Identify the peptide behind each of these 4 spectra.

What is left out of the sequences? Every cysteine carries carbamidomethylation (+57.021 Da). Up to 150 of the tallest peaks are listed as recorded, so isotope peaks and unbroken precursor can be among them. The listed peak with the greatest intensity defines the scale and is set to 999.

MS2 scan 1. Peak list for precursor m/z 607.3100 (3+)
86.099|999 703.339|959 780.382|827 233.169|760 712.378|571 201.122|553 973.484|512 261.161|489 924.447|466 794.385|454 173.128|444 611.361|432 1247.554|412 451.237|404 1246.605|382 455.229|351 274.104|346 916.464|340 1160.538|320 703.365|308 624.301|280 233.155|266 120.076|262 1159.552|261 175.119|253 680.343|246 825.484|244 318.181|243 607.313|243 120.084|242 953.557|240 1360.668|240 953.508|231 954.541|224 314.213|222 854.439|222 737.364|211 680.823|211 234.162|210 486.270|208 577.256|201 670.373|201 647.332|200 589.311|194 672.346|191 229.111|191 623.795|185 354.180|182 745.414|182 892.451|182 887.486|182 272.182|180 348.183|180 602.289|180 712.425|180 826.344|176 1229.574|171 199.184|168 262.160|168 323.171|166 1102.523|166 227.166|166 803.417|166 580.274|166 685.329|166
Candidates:
1) IFSLLSGEGNVTFNGHK, firm, 99%
Modifications: none
Protein's organism: Homo sapiens
Observed mass: 1818.908 Da
Interpreted peaks: 455.229 is y4, 703.365 is y6, 916.464 is y8, 973.484 is y9, 1102.523 is y10, 1159.552 is y11, 580.274 is y11^2+, 1246.605 is y12, 623.795 is y12^2+, 680.343 is y13^2+, 780.382 is y15^2+, 261.161 is b2, 685.329 is y6-18, 1229.574 is y12-17, 233.169 is a2, 607.313 is p^3+, 274.104 is int SGE, 86.099 is Imm-L/I, 624.301 is y12^2+ M+1

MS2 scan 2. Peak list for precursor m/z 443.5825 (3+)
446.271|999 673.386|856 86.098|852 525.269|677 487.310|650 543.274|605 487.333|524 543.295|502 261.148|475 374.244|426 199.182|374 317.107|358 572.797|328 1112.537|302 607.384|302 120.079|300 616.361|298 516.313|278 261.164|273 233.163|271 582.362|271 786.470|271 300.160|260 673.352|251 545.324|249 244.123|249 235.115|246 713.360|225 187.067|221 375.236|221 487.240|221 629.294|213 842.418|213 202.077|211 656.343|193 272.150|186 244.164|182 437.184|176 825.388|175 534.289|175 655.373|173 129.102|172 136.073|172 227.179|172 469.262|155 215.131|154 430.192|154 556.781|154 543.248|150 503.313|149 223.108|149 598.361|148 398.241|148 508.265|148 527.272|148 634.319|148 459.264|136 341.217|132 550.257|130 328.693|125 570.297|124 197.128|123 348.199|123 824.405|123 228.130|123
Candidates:
1) LLNSDLGELINK, firm, 99%
Modifications: none
Protein's organism: Homo sapiens
Observed mass: 1327.726 Da
Interpreted peaks: 374.244 is y3, 487.333 is y4, 244.164 is y4^2+, 616.361 is y5, 673.386 is y6, 786.470 is y7, 227.179 is b2, 341.217 is b3, 543.274 is b5, 842.418 is b8, 129.102 is y1-18, 598.361 is y5-18, 655.373 is y6-18, 525.269 is b5-18, 824.405 is b8-18, 825.388 is b8-17, 199.182 is a2, 317.107 is int NSD, 430.192 is int LNSD, 86.098 is Imm-L/I

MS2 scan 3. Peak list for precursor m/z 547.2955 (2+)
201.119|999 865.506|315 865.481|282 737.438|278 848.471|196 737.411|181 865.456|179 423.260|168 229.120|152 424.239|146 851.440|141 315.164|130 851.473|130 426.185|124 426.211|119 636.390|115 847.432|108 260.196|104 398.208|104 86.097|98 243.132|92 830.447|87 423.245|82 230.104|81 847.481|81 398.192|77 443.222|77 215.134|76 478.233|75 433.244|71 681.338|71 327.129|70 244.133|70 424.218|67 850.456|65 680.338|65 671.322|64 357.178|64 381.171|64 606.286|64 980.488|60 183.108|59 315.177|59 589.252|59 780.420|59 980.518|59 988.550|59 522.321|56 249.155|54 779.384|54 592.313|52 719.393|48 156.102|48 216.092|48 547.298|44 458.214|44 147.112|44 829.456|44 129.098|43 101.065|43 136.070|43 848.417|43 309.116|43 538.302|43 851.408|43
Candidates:
1) DIQTNVYIK, firm, 99%
Modifications: none
Protein's organism: Homo sapiens
Observed mass: 1092.576 Da
Interpreted peaks: 147.112 is y1, 260.196 is y2, 423.260 is y3, 522.321 is y4, 737.411 is y6, 865.481 is y7, 433.244 is y7^2+, 229.120 is b2, 357.178 is b3, 847.481 is y7-18, 424.239 is y7-18^2+, 538.302 is p-18^2+, 547.298 is p^2+, 315.164 is int TNV, 443.222 is int QTNV, 478.233 is int TNVY, 86.097 is Imm-L/I

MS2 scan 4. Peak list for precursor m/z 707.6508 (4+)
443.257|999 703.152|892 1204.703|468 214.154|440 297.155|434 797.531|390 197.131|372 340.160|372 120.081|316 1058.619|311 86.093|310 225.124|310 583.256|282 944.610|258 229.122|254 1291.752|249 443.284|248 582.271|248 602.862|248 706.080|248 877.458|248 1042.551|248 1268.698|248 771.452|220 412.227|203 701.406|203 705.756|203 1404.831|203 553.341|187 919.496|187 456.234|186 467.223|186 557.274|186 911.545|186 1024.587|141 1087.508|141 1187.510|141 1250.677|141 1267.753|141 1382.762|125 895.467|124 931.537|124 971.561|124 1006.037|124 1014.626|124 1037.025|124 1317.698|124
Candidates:
1) QLDENISLFLIHLSPYFLLKPAQK, good, 90%
Modifications: none
Protein's organism: Homo sapiens
Observed mass: 2826.574 Da
Interpreted peaks: 443.257 is y4, 797.531 is y7, 944.610 is y8, 1204.703 is y10, 602.862 is y10^2+, 1291.752 is y11, 1404.831 is y12, 771.452 is y13^2+, 1014.626 is y17^2+, 705.756 is y18^3+, 225.124 is b2-17, 895.467 is b8-18, 1268.698 is b11-18, 214.154 is a2, 703.152 is p-18^4+, 229.122 is int LD, 120.081 is Imm-F

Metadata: Organism of origin: Homo sapiens. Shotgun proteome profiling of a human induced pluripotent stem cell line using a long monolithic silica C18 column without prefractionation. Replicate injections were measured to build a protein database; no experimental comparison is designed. The protease here was trypsin. Measurements were performed with TripleTOF 5600 as the instrument.